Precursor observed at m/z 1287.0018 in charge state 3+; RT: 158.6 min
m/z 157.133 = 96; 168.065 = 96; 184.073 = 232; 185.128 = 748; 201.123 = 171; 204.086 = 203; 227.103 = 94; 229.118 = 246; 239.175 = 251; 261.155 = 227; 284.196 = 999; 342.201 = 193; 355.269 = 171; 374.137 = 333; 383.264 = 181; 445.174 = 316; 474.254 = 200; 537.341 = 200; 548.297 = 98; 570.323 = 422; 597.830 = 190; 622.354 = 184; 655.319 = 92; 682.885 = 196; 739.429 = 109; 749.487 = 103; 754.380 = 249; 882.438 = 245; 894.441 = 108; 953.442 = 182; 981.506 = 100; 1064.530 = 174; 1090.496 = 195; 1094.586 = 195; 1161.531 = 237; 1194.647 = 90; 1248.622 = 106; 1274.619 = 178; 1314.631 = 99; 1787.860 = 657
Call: LAVVPEM[Oxidation]APVVQVLVYSM[Oxidation]LPSETVIAHSMNFPTEK
P(correct): 90%
Mods: oxidation on M7 and oxidation on M18
Elemental formula: C174H280N40O52S3
Calculated monoisotopic mass: 3857.9657 Da
Precursor mass error: +4.6 ppm
Bond coverage: 9 of 34
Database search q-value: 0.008
Protein: Alpha-2-macroglobulin (LOC106580921, A0A1S3NRT6)
Residues: 544-578
Protein's organism: Salmo salar
Precursor neutral mass: 3857.984 Da
Residues whose order the peaks leave open: L1-A2, P5-L19, P20-V24, S28-F31, P32-K35
Annotation:
| m/z | ion |
|---|---|
| 284.196 | b3 |
| 185.128 | b2 |
| 1787.860 | y16 |
| 374.137 | internal PEM[Oxidation] |
| 445.174 | internal PEM[Oxidation]A |
| 229.118 | y4-NH3(2+) |
| 1161.531 | y10 |
| 474.254 | y4 |
| 1090.496 | y9 |
| 953.442 | y8 |
| 383.264 | b4 |
| 1274.619 | y11 |
| 355.269 | a4 |
| 201.123 | internal TV |
| 894.441 | y16(2+) |
| 157.133 | a2 |
| 227.103 | internal PE |

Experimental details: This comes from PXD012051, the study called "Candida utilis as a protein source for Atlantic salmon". Derived from Salmo salar. Plasma diluted to 40 µg protein, in-solution trypsin digestion, ZipTip C18 cleanup; nanoLC on 50 cm Acclaim PepMap C18 coupled to Q Exactive, DDA top-10 HCD, label-free MS1 quantification with MaxQuant. Sample details: material: blood plasma. Proteins were proteolysed with trypsin. What were the spectra measured on? Q Exactive.